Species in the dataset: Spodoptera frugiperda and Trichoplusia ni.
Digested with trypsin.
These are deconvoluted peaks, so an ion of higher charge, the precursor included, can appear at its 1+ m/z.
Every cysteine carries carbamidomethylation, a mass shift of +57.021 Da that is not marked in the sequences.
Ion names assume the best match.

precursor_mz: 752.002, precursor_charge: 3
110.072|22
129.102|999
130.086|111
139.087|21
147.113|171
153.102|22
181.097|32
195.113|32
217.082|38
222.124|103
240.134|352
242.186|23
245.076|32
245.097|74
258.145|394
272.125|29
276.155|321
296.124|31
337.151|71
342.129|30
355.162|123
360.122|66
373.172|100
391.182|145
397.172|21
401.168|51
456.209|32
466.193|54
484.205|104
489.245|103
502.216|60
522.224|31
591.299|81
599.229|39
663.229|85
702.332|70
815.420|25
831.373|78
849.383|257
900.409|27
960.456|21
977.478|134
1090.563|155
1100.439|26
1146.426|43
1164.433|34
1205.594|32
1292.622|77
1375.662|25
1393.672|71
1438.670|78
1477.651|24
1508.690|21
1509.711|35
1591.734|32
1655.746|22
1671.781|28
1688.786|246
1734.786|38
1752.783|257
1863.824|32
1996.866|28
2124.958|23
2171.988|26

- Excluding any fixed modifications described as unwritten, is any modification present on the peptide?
  Yes. Present: oxidation on M6.

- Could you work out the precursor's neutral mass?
  2252.984 Da; that is (m/z − 1.00728) times 3.

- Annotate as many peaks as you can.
  147.113: y1 | 276.155: y2 | 391.182: y3 | 591.299: y5 | 849.383: y7 | 977.478: y8 | 489.245: y8^2 | 1090.563: y9 | 1205.594: y10 | 1292.622: y11 | 1393.672: y12 | 1508.690: y13 | 1655.746: y14 | 1752.783: y15 | 1996.866: y17 | 2124.958: y18 | 258.145: b2 | 373.172: b3 | 502.216: b4 | 1164.433: b10 | 1863.824: b16 | 129.102: y1-18 | 130.086: y1-17 | 702.332: y6-18 | 831.373: y7-18 | 960.456: y8-17 | 1375.662: y12-18 | 1591.734: y14-64 | 1688.786: y15-64 | 1734.786: y15-18 | 240.134: b2-18 | 355.162: b3-18 | 484.205: b4-18 | 1100.439: b10-64 | 1146.426: b10-18 | 217.082: DT internal | 242.186: IK internal | 245.076: DE internal | 245.097: PM(ox) internal | 342.129: DEP internal | 360.122: PM(ox)D internal | 663.229: PM(ox)DTSD internal

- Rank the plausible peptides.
  - EKDEPM(ox)DTSDIKEETVDEK [99%]

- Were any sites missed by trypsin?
  Cleavage was missed after K2 and K12, for a total of 2.

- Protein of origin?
  Chromodomain-helicase-DNA-binding protein Mi-2 homolog isoform X1 (LOC118266664, A0A2H1WZF7, Spodoptera frugiperda), residues 1594 to 1612.